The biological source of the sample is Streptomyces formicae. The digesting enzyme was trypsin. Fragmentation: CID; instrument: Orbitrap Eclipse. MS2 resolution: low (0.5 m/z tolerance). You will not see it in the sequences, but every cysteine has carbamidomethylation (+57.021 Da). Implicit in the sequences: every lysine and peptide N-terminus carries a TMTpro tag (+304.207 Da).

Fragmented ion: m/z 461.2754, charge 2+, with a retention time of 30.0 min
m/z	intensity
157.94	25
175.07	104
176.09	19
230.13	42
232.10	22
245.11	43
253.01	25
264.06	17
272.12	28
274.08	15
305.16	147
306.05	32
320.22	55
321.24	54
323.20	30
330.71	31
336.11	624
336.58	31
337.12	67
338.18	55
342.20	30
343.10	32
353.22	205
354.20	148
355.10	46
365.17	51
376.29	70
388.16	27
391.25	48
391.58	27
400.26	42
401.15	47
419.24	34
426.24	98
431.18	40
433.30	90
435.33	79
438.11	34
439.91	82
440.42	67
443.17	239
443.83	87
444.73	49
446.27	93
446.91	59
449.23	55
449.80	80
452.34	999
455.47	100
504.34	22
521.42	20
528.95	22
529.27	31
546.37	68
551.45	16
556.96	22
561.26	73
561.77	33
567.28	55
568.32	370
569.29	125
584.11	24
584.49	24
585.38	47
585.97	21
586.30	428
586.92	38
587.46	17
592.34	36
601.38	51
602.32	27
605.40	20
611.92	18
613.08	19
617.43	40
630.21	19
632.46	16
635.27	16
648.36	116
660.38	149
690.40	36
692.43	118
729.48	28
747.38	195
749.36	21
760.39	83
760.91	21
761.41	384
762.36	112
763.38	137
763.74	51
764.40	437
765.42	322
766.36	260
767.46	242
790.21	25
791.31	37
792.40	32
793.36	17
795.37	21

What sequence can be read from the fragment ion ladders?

The neutral mass is 920.536 Da for the 2+ precursor at m/z 461.2754.

b ions read from the N-terminal end; the starting point is a proton (1.007):
b1 376.29: +375.28 = A with the terminal +304.21
b2 433.30: +57.01 = G
b3 504.34: +71.04 = A
b4 561.26: +56.92 = G
b5 648.36: +87.10 = S
b6 747.38: +99.02 = V
Delta (MH+ - H2O - last b): 156.15 = R

The peptide in the match is AGAGSVR, at 920.536 Da by calculation.

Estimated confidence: 95%
Ion assignments: 175.07 y1+ | 376.29 b1+ | 400.26 y4-H2O+ | 433.30 b2+ | 452.34 parent-H2O++ | 504.34 b3+ | 546.37 y6+ | 561.26 b4+ | 648.36 b5+ | 729.48 b6-H2O+ | 747.38 b6+